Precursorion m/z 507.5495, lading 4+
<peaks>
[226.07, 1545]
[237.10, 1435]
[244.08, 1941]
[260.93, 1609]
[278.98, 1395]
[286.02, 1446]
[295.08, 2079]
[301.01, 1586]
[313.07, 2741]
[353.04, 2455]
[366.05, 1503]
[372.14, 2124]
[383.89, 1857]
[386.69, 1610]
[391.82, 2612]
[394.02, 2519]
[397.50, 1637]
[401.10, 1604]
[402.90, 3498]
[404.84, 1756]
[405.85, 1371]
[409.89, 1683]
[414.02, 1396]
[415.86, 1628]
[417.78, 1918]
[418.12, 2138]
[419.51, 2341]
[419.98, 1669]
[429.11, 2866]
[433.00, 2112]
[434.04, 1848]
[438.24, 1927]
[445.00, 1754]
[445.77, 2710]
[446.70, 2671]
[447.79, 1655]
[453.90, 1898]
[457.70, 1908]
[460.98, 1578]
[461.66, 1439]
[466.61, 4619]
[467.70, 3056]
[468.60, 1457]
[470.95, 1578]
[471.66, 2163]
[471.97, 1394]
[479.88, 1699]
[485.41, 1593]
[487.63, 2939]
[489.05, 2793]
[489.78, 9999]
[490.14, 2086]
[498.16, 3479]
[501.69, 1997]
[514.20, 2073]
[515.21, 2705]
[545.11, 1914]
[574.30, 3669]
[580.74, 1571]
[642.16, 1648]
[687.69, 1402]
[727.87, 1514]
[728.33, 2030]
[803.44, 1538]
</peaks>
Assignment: ERLDKFGRPLLGATTKPK
Match probability: 0.99
Elemental formula: C91H155N27O25
Calculated monoisotopic mass: 2026.1687 Da
Bond coverage: 6 of 17
Assigned peaks: {"y2": 244.08, "b2": 286.02, "y3": 372.14, "b4": 514.20, "y5": 574.30, "b5": 642.16}

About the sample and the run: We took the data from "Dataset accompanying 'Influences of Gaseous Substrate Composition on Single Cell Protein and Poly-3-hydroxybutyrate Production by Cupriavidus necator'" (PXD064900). The origin of the sample is Cupriavidus necator H16. Enzymatic digestion was performed using trypsin. The instrument was Orbitrap Fusion Lumos. Fragment tolerance: 0.5 m/z.